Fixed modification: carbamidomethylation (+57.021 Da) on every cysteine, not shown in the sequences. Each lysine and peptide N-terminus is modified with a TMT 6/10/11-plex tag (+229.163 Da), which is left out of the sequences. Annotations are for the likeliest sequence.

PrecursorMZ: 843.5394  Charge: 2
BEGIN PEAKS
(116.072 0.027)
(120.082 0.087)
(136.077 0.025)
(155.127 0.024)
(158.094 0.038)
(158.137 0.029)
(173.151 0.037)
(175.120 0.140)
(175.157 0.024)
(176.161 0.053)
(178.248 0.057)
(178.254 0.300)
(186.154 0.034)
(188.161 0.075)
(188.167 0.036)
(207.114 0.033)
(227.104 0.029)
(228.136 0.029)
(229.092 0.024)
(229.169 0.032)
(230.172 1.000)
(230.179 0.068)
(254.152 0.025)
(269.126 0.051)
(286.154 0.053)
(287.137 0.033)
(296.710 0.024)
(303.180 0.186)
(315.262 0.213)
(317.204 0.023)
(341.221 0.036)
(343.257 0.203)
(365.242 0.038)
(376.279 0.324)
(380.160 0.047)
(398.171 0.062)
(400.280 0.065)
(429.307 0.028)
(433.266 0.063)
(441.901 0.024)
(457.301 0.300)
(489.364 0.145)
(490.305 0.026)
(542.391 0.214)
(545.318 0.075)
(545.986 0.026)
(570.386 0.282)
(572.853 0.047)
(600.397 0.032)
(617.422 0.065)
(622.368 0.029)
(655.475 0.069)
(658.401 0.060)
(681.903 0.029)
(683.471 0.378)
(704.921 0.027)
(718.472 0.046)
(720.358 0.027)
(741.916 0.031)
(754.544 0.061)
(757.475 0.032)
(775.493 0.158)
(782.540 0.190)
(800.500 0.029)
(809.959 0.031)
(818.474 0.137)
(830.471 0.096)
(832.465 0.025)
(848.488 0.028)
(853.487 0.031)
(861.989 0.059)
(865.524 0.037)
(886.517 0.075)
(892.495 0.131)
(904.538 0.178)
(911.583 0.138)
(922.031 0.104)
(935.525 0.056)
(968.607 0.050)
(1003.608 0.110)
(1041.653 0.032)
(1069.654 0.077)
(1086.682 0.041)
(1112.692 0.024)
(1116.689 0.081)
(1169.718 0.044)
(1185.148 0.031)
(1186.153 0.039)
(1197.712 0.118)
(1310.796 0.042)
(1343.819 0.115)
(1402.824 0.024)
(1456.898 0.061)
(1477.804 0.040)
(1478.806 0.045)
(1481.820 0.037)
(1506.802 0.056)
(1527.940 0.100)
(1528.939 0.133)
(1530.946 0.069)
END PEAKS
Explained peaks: y1+ +K at 376.279, y2+ +I at 489.364, y3+ +Q at 617.422, y4+ +T at 718.472, y5+ +G at 775.493, y6+ +E at 904.538, y7+ +V at 1003.608, y8+ +L at 1116.689, y11+ +GGI at 1343.819, b1+ +I at 343.257, b2+ +G at 400.280, b3+ +G at 457.301, b4+ +I at 570.386, b5+ +L at 683.471, b6+ +V at 782.540, b7+ +E at 911.583, b8+ +G at 968.607, b9+ +T at 1069.654, b10+ +Q at 1197.712, b11+ +I at 1310.796, y3-NH3+ at 600.397, a1+ at 315.262, a3+ at 429.307, a4+ at 542.391, a5+ at 655.475, a6+ at 754.544, a9+ at 1041.653, a10+ at 1169.718, int GGI at 228.136, int GTQ-H2O at 269.126, int GTQ at 287.137, int GGIL at 341.221, cleaved tag at 230.172
Interpretation: IGGILVEGTQIK (very strong, 99%)
Chemical formula: C71[13C]8H138N16[15N]2O21 | Share of listed intensity explained: 57% | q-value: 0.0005 | Protein: Amidohydrolase (Dhaf_1389, B8G2C7) | Protein's organism: Desulfitobacterium hafniense | Neutral mass: 1685.064 Da | Order taken from the database: none

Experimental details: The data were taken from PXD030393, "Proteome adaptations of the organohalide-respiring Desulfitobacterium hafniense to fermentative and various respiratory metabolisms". The sample derives from Desulfitobacterium hafniense DCB-2. The sample: strain: DCB-2; material: cells; extract: OFF-Gel peptide fraction; fraction: 07. Digestion protease: trypsin. Which instrument and fragmentation? Orbitrap Fusion Lumos and HCD.